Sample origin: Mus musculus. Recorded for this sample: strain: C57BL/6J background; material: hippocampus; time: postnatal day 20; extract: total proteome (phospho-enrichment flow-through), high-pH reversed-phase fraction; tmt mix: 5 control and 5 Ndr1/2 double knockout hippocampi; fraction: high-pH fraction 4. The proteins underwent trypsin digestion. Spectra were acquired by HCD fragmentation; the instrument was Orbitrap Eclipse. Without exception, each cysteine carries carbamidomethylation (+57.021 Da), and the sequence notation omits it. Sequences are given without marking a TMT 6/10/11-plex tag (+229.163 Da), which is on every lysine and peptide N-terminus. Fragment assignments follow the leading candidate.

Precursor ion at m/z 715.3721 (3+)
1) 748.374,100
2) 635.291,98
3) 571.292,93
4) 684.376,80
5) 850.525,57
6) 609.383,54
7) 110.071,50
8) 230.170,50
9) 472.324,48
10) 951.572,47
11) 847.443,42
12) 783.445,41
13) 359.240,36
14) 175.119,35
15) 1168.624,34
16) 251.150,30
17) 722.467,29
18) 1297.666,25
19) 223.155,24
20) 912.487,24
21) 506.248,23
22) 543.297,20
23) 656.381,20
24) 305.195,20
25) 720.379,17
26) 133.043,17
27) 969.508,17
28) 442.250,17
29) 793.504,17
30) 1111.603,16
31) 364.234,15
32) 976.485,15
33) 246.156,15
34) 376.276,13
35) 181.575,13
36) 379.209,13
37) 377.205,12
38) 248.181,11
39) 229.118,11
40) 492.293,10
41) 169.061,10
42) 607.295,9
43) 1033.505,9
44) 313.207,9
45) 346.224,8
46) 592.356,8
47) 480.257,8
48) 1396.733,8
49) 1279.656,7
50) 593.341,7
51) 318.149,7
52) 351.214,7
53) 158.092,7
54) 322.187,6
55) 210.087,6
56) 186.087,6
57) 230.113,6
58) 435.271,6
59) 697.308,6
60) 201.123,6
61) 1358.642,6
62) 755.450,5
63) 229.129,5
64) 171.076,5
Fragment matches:
110.071 → Imm-H
133.043 → Imm-C(cam)
158.092 → y1-NH3+
175.119 → y1+
201.123 → int(VE-CO)
223.155 → int(LH-CO)
229.118 → int(VE)
229.129 → y2-NH3+
230.113 → int(TGA)
230.170 → cleaved tag
246.156 → y2+
251.150 → int(LH)
305.195 → y5++
322.187 → int(ALH)
359.240 → y3+
364.234 → int(LHI)
377.205 → b1+
379.209 → int(GALH)
435.271 → int(ALHI)
442.250 → b2-CH4SO+
472.324 → y4+
506.248 → b2+
571.292 → b3-CH4SO+
592.356 → y5-NH3+
607.295 → a3+
609.383 → y5+
635.291 → b3+
684.376 → b4-CH4SO+
720.379 → a4+
722.467 → y6+
748.374 → b4+
783.445 → b5-CH4SO+
793.504 → y7+
847.443 → b5+
850.525 → y8+
912.487 → b6-CH4SO+
951.572 → y9+
969.508 → b7-CH4SO+
976.485 → b6+
1033.505 → b7+
1111.603 → y10+
1168.624 → y11+
1279.656 → y12-H2O+
1297.666 → y12+
1358.642 → b11-CH4SO+
1396.733 → y13+
Call: M[Oxidation]EEIVEGCTGALHILAR
How sure: very high
Molecular formula: C88[13C]4H155N24[15N]O29S2
Bonds covered: 16 of 16
Order not shown by the fragments: none